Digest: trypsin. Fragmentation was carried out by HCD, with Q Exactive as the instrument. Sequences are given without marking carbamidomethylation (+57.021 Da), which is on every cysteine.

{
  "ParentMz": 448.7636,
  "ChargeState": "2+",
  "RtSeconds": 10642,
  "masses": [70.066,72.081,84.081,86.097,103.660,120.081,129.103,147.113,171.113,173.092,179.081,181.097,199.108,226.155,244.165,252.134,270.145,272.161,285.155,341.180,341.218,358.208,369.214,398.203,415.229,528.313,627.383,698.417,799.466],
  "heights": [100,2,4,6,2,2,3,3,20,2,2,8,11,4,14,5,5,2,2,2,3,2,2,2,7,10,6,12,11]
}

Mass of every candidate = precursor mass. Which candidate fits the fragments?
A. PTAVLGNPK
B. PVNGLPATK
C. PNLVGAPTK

It is A, PTAVLGNPK. The counts of b and y ions that match are 11 for A, 2 for B and 2 for C.

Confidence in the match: 0.99
Peaks accounted for: 70.066 imm(P), 72.081 imm(V), 84.081 imm(K-NH3), 86.097 imm(L/I), 129.103 y1-H2O, 147.113 y1, 171.113 a2, 173.092 TA internal, 181.097 b2-H2O, 199.108 b2, 226.155 y2-H2O, 244.165 y2, 252.134 b3-H2O, 270.145 b3, 272.161 TAV internal, 285.155 LGN internal, 341.180 y3-NH3, 341.218 a4, 358.208 y3, 369.214 b4, 398.203 y4-NH3, 415.229 y4, 528.313 y5, 627.383 y6, 698.417 y7, 799.466 y8